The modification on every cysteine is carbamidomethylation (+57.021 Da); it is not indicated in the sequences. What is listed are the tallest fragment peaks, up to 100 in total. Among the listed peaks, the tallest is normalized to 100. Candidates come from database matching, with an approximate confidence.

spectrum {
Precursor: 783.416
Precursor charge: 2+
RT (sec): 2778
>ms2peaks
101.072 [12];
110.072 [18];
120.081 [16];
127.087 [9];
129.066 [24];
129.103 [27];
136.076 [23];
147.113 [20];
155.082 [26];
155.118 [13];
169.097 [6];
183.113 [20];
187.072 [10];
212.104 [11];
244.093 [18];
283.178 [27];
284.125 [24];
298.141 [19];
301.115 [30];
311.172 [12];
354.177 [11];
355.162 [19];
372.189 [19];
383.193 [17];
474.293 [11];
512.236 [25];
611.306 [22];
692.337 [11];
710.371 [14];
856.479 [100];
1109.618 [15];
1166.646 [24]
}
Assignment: GADGVGPGVPGEVEVVK
How sure: 0.99
Runners-up: n/a
Modifications: none
Formula: C68H112N18O24
Calculated mass: 1564.8097 Da
Matched intensity: 69%
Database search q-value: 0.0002
From protein: Mitogen-activated protein kinase (MAPK3, F7C0M6)
Location: 19-35
Neutral mass: 1564.817 Da
Stretches of unproven order: G1-A2, P7-V9, P10-V13, E14-V16
Labelled peaks: 147.113 y1, 474.293 y4, 856.479 y8, 1109.618 y11, 1166.646 y12, 129.066 b2, 244.093 b3, 301.115 b4, 129.103 y1-H2O, 692.337 b9-H2O, 101.072 a2, 127.087 int(GP-CO), 155.082 int(GP), 187.072 int(AD), 212.104 int(GPG), 284.125 int(PGE), 311.172 int(GVGP), 383.193 int(VPGE), 512.236 int(PGEVE), 611.306 int(PGEVEV)

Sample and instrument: In terms of species, the sample is from Equus caballus. Conditions of this sample: material: synovial fluid; extract: ProteoMiner depleted. Cleavage enzyme: trypsin. Spectra were acquired on Q Exactive.